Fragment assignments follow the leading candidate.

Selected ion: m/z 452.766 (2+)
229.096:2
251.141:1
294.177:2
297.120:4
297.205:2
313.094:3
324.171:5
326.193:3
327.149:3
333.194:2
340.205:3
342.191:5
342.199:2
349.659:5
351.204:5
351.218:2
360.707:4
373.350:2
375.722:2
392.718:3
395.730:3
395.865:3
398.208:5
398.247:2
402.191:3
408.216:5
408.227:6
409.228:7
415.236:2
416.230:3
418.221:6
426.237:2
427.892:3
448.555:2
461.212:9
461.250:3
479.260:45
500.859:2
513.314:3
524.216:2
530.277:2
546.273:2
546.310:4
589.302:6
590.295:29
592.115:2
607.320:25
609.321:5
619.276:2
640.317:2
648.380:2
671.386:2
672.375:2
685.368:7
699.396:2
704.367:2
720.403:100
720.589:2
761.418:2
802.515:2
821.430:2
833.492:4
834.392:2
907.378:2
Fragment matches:
720.403 y7
479.260 y5
590.295 y6-NH3
607.320 y6
408.227 y4
351.204 y3
360.707 y7²⁺
833.492 y8
294.177 y2
333.194 y3-H2O
Likeliest peptide: AIIQAGGFK (confidence 0.99)
Mods: none
Chemical formula: C42H69N11O11
Intensity explained: 58%
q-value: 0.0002
Measured neutral mass: 903.517 Da

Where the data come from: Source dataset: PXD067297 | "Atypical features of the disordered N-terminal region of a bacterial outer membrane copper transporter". The sample was obtained from Caulobacter vibrioides NA1000. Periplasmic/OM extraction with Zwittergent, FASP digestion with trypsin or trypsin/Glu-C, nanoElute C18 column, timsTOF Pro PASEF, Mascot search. Recorded for this sample: strain: NA1000; medium: PYE. Proteins were subjected to digestion with trypsin. Analysis was carried out on timsTOF Pro.